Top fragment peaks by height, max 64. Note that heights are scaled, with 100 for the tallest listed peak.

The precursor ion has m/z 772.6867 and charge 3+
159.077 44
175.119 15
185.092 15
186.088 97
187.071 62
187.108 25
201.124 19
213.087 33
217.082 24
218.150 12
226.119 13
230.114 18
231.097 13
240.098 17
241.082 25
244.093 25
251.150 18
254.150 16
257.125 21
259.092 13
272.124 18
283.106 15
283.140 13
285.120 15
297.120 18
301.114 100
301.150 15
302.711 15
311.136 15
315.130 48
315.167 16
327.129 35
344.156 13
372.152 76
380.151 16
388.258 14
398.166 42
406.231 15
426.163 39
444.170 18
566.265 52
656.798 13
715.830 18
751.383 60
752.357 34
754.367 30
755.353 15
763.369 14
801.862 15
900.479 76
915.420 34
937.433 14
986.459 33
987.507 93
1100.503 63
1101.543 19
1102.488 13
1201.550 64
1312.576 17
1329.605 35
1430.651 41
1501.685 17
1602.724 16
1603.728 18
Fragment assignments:
a2 159.077
internal AN 186.088
b2 187.071
y2-17 201.124
y2 218.150
internal TQ 230.114
internal AGD 244.093
internal ANA 257.125
internal GDV 272.124
b3-18 283.106
internal ATQ-18 283.140
b3 301.114
internal ATQ 301.150
internal AAGD 315.130
a4 344.156
b4 372.152
y4 406.231
b5-17 426.163
y5 566.265
y11-17^2+ 656.798
y12^2+ 715.830
y6 752.357
y14^2+ 801.862
y7 915.420
y17^2+ 937.433
y8 986.459
y9 1100.503
y10 1201.550
b14-18 1312.576
y11 1329.605
y12 1430.651
y13 1501.685
y14 1602.724
y14 13C 1603.728
ID: DANAAGDVTATQTNAYK(cm)C(cam)STAK (moderate)
Observed mass: 2315.038 Da

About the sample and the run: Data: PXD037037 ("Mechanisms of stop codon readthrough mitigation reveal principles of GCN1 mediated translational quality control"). The study covers Caenorhabditis elegans and Homo sapiens. Enzyme used for proteolysis: trypsin. The mass spectrometer used was Q Exactive HF, with HCD as the fragmentation method.